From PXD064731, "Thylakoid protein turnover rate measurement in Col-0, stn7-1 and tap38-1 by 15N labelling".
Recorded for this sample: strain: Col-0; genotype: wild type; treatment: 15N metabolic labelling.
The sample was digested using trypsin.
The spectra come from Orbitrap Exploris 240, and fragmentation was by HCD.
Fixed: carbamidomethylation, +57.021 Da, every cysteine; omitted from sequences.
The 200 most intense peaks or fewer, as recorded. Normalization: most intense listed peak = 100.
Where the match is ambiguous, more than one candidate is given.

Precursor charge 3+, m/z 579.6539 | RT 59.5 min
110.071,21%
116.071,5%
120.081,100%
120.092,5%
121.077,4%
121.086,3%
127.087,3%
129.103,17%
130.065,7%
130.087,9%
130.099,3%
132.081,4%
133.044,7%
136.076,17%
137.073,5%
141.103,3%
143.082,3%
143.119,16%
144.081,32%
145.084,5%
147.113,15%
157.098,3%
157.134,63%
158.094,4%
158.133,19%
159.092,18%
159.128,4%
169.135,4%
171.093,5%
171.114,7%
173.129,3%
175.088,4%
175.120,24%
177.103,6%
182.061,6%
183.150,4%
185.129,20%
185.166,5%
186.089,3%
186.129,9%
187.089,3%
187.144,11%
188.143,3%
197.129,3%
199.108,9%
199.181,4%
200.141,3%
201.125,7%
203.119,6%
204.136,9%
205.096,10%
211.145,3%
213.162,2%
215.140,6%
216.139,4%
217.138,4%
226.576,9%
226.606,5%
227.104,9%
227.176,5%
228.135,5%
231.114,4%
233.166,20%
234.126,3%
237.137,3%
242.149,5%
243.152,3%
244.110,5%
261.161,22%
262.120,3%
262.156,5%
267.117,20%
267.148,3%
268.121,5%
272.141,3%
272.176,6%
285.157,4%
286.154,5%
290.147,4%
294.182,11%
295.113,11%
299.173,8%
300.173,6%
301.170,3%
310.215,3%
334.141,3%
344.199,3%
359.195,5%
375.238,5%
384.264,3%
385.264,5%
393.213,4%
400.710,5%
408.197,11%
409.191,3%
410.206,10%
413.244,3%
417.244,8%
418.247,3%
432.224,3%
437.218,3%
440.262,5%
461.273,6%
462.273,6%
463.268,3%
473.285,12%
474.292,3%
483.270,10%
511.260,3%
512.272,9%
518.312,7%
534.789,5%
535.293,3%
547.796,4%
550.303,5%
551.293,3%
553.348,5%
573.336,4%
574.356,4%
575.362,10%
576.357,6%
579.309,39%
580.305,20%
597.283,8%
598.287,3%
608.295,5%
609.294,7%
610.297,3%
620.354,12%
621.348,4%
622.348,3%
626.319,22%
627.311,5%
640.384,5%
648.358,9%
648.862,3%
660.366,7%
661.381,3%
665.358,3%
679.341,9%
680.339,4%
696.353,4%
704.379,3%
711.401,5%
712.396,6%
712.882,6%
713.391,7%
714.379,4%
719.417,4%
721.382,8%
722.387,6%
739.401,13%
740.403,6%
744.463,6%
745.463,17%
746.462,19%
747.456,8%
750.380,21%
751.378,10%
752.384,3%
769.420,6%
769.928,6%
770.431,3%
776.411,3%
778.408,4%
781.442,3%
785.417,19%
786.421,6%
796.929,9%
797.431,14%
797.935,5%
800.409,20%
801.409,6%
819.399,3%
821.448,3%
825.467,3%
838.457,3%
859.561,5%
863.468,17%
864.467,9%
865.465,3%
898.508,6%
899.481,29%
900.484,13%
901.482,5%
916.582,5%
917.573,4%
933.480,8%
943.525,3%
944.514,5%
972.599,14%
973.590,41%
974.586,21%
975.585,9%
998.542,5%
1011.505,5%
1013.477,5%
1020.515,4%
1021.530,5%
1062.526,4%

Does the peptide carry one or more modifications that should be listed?
None.

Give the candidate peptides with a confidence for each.
PETLANLVVCSLHVGK
Assignment confidence: firm

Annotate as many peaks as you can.
ion	m/z
y8	899.481
b6	626.319
imm. H	110.071
y7	800.409
y1-18	129.103
y1	147.113
y8 isotope	900.484
b7	739.401
b2	227.104
a2	199.108
b5	512.272
y2	204.136
y1-17	130.087
b7-18	721.382
b6-17	609.294
imm. C(cam)	133.044
y7 isotope	801.409
b7 isotope	740.403
b7-18 isotope	722.387
y4	440.262
y9	998.542
y6	640.384
y8 2nd isotope	901.482
a7	711.401
y5	553.348
y7^2	400.710
b8-17	821.448
b8	838.457
b6-17 isotope	610.297

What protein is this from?
Coatomer subunit epsilon-1 (At1g30630, Q9SA78), residues 240 to 255 (not unique: other genes encoding it, 3).

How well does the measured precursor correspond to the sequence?
Theoretical m/z = 579.6503, thus error = +6.2 ppm.